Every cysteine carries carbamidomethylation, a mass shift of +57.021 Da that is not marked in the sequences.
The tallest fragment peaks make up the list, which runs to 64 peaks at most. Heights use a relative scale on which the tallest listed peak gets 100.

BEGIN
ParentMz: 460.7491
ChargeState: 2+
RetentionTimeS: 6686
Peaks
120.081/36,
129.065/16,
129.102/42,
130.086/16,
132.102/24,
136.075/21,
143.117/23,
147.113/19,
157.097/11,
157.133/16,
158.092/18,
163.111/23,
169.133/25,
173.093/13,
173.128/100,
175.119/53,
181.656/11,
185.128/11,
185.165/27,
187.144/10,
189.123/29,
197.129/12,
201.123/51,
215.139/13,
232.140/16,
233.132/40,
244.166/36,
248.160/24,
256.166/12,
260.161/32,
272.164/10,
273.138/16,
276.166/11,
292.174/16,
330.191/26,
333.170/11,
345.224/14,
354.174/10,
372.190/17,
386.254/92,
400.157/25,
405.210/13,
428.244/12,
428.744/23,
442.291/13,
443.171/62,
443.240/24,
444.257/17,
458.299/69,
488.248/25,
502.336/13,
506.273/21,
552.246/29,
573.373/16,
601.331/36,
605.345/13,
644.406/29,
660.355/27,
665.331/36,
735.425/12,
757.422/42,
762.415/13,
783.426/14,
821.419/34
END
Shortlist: {"VGVLM[+15.9949]ETR": "high"}
Molecular formula: C38H69N11O13S
Calculated monoisotopic mass: 919.4797 Da
Precursor mass error: +4.3 ppm
Share of listed intensity explained: 23%
Protein match: Possible bifunctional enzyme long-chain acyl-CoA synthase and lipase (Rv1683, O33185)
Measured neutral mass: 919.484 Da
Annotation: a2 at 129.102, b2 at 157.097, y1-NH3 at 158.092, y1 at 175.119, b3 at 256.166, y2 at 276.166, y5++ at 333.170, y3 at 405.210, y4-CH4SO at 488.248, y4 at 552.246, y5-CH4SO at 601.331, y5 at 665.331, y7-CH4SO at 757.422, y7 at 821.419

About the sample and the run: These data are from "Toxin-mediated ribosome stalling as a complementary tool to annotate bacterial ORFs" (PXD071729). The specimen is from Mycobacterium tuberculosis H37Rv. Digested with trypsin. Source instrument: Orbitrap Eclipse.